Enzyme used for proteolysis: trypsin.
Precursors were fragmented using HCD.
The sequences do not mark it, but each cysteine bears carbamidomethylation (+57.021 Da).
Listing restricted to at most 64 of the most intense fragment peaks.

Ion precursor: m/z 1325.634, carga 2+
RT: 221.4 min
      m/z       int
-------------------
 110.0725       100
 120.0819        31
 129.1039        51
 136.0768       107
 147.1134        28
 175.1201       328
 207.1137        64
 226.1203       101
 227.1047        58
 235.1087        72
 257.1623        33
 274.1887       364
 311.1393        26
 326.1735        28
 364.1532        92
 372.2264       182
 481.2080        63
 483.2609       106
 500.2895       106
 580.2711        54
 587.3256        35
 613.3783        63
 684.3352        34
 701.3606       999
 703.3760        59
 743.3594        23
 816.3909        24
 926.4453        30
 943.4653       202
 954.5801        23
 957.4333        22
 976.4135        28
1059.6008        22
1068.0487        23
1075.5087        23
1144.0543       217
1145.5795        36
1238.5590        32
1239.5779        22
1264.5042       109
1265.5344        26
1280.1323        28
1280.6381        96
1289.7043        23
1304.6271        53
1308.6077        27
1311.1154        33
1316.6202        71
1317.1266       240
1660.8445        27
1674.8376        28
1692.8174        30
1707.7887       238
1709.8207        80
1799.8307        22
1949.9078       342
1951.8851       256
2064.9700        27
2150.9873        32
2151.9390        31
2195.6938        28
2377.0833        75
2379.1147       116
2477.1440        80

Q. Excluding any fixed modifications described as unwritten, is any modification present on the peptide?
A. Modifications to report: none.

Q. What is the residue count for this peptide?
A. It contains 21 residues.

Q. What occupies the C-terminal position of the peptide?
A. R, arginine.

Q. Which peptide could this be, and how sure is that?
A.
1. YAEYFLRPMLQYVCDNSPEVR | 99%

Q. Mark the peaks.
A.
701.3606 → y6
274.1887 → y2
1949.9078 → b15
175.1201 → y1
1317.1266 → parent-NH3++
1707.7887 → y14
1144.0543 → y18++
943.4653 → b7
136.0768 → immonium Y
500.2895 → y4
483.2609 → y4-NH3
364.1532 → b3
2377.0833 → b19
235.1087 → b2
1316.6202 → parent-H2O++
207.1137 → a2
227.1047 → int. PE
587.3256 → y5
684.3352 → y6-NH3
257.1623 → y2-NH3
2150.9873 → b17
1238.5590 → y10
120.0819 → immonium F
926.4453 → b7-NH3
326.1735 → int. PEV
1674.8376 → b13
976.4135 → y8
311.1393 → int. YF
816.3909 → y7
1075.5087 → y9

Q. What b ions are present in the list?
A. b2, b3, b7, b13, b15, b17 and b19.

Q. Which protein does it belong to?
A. Importin-5 (IPO5, O00410), residues 902 to 922.

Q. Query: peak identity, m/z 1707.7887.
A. m/z 1707.7887, ion y14, the last 14 residues (PMLQYVCDNSPEVR), charge 1+.

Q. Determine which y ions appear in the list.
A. y1, y2, y4, y5, y6, y7, y8, y9, y10, y14 and y18.